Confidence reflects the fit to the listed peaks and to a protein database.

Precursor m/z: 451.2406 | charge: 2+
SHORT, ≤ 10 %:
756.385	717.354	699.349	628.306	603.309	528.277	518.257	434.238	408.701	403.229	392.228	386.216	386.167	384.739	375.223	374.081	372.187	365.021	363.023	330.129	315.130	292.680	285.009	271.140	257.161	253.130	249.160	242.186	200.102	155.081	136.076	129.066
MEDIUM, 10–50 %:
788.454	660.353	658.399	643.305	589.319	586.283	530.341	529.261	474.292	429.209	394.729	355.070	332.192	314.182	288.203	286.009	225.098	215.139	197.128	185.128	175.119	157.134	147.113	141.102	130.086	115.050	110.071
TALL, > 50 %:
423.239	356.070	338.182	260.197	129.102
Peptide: IAAQDAK[GG]A
Confidence in the match: 70%
Other contenders: something else, 30%
Identified fragments: 157.134 a2, 185.128 b2, 314.182 y2-H2O, 332.192 y2, 403.229 y3, 518.257 y4, 628.306 y5-H2O, 717.354 y6

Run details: The sample material stems from Phaffia rhodozyma. Sample details: strain: CBS 6938; genotype: wild type; material: cells; time: 12 h culture; extract: K-ε-GG ubiquitin remnant peptide enrichment. Enzymatic digestion was performed using trypsin. Instrument: Q Exactive HF-X (fragmentation by HCD).